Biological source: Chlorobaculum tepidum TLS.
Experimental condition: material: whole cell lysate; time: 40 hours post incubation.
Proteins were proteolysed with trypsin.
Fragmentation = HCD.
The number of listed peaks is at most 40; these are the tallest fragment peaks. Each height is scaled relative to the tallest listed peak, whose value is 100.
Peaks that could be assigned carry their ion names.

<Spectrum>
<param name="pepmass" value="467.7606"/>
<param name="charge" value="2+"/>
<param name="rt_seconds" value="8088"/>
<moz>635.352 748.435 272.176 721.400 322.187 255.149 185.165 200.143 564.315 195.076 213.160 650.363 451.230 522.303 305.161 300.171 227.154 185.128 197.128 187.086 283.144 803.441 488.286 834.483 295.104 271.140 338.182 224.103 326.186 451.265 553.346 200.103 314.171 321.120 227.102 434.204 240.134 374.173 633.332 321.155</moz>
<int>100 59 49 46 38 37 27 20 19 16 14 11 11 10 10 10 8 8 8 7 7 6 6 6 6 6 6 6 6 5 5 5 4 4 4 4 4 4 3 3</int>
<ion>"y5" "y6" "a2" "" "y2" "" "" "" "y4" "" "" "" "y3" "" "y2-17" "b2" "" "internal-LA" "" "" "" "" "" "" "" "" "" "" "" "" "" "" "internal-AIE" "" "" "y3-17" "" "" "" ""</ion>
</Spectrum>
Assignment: WLAIEFR (very high, 99%)
Modifications: none
Formula: C46H67N11O10
Protein match: arsenite-transporting ATPase (CT0116, Q8KG52)
Location: 386-392
Neutral mass: 933.507 Da